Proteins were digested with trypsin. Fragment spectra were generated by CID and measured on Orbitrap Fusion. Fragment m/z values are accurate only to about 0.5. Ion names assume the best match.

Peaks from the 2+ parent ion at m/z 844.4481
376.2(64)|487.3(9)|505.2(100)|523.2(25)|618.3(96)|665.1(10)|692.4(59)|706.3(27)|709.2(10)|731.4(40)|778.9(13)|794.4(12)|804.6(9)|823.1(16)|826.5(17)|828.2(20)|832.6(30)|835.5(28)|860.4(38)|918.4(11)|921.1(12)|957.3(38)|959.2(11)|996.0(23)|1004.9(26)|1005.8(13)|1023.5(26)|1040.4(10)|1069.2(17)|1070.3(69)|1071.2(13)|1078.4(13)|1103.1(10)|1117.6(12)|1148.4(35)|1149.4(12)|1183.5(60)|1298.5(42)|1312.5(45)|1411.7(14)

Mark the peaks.
y1 (376.2) | y2 (505.2) | y3 (618.3) | b5 (665.1) | y9++ (706.3) | y4 (731.4) | y10-H2O++ (778.9) | b6 (828.2) | parent-H2O++ (835.5) | y5 (860.4) | b7 (957.3) | y6 (1023.5) | b8 (1070.3) | b8 iso1 (1071.2) | y7 (1183.5) | y8 (1298.5) | b10 (1312.5) | y9 (1411.7)

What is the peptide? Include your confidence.
1. IYIDC(+57.02)YEIIEK(+229.16), near certain, 99%

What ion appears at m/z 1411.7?
Peak m/z 1411.7 -> y9: the last 9 residues (IDCYEIIEK), charge 1+.

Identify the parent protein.
Collagen alpha-1(XII) chain (COL12A1, Q99715), residues 2662 to 2672.